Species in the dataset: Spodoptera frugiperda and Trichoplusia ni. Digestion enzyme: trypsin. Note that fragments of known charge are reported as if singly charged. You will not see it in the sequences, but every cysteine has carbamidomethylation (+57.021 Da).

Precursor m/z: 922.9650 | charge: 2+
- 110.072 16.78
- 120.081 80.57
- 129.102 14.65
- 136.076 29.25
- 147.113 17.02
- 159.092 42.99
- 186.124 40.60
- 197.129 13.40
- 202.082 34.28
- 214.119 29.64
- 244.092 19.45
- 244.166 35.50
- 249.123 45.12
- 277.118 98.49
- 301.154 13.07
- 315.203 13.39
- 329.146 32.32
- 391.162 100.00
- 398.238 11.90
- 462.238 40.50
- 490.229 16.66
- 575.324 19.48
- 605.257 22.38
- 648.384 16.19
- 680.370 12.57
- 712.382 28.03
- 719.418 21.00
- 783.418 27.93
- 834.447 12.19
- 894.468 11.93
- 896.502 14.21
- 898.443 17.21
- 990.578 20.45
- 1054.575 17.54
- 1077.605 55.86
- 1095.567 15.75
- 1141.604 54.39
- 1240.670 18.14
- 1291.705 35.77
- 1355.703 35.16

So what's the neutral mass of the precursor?
Taking the proton mass 1.00728 off the m/z and then multiplying by 2 gives 1843.915 Da.

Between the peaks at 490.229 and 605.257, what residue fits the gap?
With a residue mass of 115.027, aspartate (D) matches the gap of 115.028.

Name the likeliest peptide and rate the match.
1) FENVDVSSAIAHLM(ox)APK: 99%

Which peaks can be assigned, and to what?
147.113 [y1] | 244.166 [y2] | 315.203 [y3] | 462.238 [y4] | 575.324 [y5] | 712.382 [y6] | 783.418 [y7] | 896.502 [y8] | 1054.575 [y10] | 1141.604 [y11] | 1240.670 [y12] | 1355.703 [y13] | 277.118 [b2] | 391.162 [b3] | 490.229 [b4] | 605.257 [b5] | 129.102 [y1-18] | 398.238 [y4-64] | 648.384 [y6-64] | 719.418 [y7-64] | 990.578 [y10-64] | 1077.605 [y11-64] | 1291.705 [y13-64] | 249.123 [a2] | 186.124 [internal NV-28] | 214.119 [internal NV] | 244.092 [internal EN] | 329.146 [internal NVD] | 110.072 [Imm-H] | 120.081 [Imm-F]

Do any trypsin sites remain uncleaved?
Missed cleavages: none.

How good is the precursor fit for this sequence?
Calc. m/z 922.9642, error +0.9 ppm.

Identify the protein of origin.
FACT complex subunit (LOC118267073, A0A9R0E4E5, Spodoptera frugiperda), residues 163 to 179 (shared; other genes: 1).

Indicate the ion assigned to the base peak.
m/z 391.162 is b3: the first 3 residues (FEN), charge 1+.